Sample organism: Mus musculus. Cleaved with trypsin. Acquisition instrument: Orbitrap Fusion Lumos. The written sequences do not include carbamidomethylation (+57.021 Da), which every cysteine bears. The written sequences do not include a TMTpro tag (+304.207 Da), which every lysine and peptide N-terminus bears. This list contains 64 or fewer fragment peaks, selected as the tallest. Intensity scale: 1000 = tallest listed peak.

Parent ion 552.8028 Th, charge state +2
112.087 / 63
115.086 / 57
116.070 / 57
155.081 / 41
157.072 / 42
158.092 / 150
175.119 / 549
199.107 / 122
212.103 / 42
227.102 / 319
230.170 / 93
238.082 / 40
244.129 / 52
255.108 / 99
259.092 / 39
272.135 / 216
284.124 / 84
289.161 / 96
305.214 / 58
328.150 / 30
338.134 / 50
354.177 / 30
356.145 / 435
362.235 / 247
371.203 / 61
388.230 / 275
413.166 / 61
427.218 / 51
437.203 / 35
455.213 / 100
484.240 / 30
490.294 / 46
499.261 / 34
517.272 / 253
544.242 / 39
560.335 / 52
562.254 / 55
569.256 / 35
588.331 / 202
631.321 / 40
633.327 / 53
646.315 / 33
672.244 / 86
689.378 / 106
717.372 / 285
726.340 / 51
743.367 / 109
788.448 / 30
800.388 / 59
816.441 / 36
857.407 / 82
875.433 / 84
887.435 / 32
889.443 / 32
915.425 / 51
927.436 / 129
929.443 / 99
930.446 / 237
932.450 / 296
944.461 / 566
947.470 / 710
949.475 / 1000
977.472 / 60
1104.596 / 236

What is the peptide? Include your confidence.
GPEEVNR - secure, 99%

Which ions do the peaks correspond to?
175.119 is y1+, 356.145 is internal PEE, 717.372 is b4+, 388.230 is y3+, 517.272 is y4+, 362.235 is b1+, 1104.596 is precursor+, 272.135 is y2-NH3+, 588.331 is b3+, 158.092 is y1-NH3+, 743.367 is y6+, 689.378 is a4+, 455.213 is internal PEEV, 289.161 is y2+, 112.087 is Imm-R-NH3, 371.203 is y3-NH3+, 305.214 is whole tag, 560.335 is a3+, 726.340 is y6-NH3+, 338.134 is internal PEE-H2O, 816.441 is b5+, 569.256 is internal PEEVN, 499.261 is y4-H2O+, 646.315 is y5+, 788.448 is a5+

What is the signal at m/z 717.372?
That peak, m/z 717.372, is b4+: the first 4 residues (GPEE), charge 1+.